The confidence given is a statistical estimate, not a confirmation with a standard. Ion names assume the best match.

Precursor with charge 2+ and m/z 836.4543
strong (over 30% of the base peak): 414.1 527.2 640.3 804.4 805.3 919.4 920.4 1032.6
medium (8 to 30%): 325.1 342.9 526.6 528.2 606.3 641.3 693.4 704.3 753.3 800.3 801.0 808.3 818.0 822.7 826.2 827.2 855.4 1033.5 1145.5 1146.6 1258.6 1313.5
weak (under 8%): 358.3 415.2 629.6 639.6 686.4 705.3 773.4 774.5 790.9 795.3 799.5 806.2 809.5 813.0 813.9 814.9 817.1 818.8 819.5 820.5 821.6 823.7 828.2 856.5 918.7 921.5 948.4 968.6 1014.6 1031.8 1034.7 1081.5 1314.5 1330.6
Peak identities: y5 (606.3); y6 +S (693.4); y8 +PE (919.4); y9 +L (1032.6); y10 +I (1145.5); y11 +L (1258.6); b4 (342.9); b5 +A (414.1); b6 +L (527.2); b7 +I (640.3); b8 +L (753.3); y7-H2O (804.4); y9-H2O (1014.6); b4-H2O (325.1); parent-H2O++ (827.2); b5 M+1 (415.2); b6 M+1 (528.2); b7 M+1 (641.3); y8 M+1 (920.4); y9 M+1 (1033.5); y10 M+1 (1146.6)
Top hit: (ac)-AASAALILPESPSM(ox)KK - 99%
Modified residues: acetylation on the N-terminus and oxidation on M14
Molecular formula: C73H126N18O24S
Theoretical neutral mass: 1670.8913 Da
Matched intensity: 61%
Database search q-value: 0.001
Source protein: COMM domain-containing protein 10 (Commd10, Q8JZY2)
Residues: 2-17
Order not shown by the fragments: A1-A4, P9-E10, P12-K16

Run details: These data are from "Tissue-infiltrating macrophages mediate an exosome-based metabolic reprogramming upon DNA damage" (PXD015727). The specimen is from Mus musculus. Sample conditions: run type: fraction series; material: bone marrow-derived macrophage conditioned medium; medium: serum-free medium; time: 24 hours culture; extract: SDS-PAGE gel slices, in-gel trypsin digest. Proteolysis: trypsin. Tandem mass spectra were obtained on LTQ Orbitrap. Fragment tolerance: 0.5 m/z.